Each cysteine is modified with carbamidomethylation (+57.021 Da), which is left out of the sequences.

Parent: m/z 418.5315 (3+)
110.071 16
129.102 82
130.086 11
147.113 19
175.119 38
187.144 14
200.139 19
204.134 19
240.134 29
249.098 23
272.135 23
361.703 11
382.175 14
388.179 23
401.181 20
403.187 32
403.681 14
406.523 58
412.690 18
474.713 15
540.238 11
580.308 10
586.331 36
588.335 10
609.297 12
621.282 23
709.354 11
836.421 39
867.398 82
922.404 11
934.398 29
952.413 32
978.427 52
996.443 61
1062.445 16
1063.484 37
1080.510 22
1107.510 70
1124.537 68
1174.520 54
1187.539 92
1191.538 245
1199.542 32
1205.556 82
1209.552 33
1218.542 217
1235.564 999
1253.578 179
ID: none found
Neutral mass: 1252.573 Da

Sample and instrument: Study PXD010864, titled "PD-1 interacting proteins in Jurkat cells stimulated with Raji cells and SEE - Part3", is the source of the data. The biological material was derived from Homo sapiens. Sample details: strain: Jurkat T cells with Raji B cells; material: cell lysate; extract: Strep-Tactin affinity purification of PD-1 complexes. The proteins were cleaved with trypsin. Instrument: Orbitrap Fusion Lumos. Fragment peaks have been charge-reduced to 1+ wherever their charge could be determined.